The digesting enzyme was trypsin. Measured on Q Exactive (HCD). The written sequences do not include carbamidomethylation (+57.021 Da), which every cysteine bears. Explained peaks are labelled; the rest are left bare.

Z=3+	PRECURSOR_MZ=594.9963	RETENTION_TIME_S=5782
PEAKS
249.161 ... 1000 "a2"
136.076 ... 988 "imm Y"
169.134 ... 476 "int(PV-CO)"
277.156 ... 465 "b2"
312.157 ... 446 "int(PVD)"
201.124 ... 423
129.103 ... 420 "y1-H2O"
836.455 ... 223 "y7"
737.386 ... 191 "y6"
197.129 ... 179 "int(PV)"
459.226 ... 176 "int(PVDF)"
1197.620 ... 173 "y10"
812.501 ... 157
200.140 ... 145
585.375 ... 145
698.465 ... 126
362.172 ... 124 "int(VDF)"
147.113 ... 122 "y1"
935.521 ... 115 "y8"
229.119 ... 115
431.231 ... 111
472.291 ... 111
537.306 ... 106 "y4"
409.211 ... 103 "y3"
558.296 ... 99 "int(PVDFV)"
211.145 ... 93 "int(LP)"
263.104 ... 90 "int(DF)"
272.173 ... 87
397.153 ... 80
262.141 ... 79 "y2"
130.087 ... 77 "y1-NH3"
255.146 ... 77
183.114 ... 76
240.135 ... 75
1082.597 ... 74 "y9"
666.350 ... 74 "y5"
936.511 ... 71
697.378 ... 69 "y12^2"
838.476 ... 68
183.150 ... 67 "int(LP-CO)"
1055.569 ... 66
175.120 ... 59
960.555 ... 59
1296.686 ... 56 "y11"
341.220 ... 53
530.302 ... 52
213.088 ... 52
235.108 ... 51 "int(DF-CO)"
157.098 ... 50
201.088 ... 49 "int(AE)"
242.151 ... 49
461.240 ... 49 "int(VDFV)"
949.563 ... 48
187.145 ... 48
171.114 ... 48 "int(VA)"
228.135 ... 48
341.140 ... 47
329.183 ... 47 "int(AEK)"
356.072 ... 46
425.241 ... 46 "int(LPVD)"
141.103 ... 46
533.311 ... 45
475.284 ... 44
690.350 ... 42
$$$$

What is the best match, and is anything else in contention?
LYLPVDFVVAEKFDK (very high, 99%)